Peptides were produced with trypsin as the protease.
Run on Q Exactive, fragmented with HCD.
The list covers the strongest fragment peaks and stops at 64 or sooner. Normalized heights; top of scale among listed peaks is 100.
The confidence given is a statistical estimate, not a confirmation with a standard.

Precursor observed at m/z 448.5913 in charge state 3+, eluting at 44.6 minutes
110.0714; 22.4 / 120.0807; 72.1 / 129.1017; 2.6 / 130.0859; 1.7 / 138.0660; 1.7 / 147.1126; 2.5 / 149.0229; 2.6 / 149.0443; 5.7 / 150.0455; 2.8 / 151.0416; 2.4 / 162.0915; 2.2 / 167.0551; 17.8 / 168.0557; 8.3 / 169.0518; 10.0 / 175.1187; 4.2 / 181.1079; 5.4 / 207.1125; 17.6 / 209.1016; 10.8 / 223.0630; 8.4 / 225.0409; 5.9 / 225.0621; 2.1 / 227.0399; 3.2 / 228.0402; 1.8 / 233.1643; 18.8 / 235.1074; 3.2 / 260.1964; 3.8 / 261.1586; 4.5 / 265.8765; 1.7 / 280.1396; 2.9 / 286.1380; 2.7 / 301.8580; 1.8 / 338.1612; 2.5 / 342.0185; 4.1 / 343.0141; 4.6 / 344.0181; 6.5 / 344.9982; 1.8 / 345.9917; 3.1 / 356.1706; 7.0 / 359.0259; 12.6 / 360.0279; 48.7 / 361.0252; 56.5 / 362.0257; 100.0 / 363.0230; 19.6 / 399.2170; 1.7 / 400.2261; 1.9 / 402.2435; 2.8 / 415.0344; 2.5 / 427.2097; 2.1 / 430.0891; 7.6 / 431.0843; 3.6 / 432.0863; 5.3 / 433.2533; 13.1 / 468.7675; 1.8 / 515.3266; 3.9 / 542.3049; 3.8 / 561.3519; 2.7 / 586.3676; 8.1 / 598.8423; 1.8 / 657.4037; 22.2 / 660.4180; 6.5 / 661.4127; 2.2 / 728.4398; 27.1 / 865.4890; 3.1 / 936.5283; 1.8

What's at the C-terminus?
It is arginine (R).

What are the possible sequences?
FLFAHAAALNLR
ID confidence: 0.99

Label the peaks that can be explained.
immonium H at 110.0714, immonium F at 120.0807, y1 at 175.1187, a2 at 233.1643, b2 at 261.1586, internal AHA at 280.1396, internal FAH at 356.1706, y3 at 402.2435, internal FAHA at 427.2097, y8^2 at 433.2533, y9^2 at 468.7675, y4 at 515.3266, y10^2 at 542.3049, y5 at 586.3676, y11^2 at 598.8423, y6 at 657.4037, y7 at 728.4398, y8 at 865.4890, y9 at 936.5283

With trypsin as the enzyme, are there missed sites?
It has none.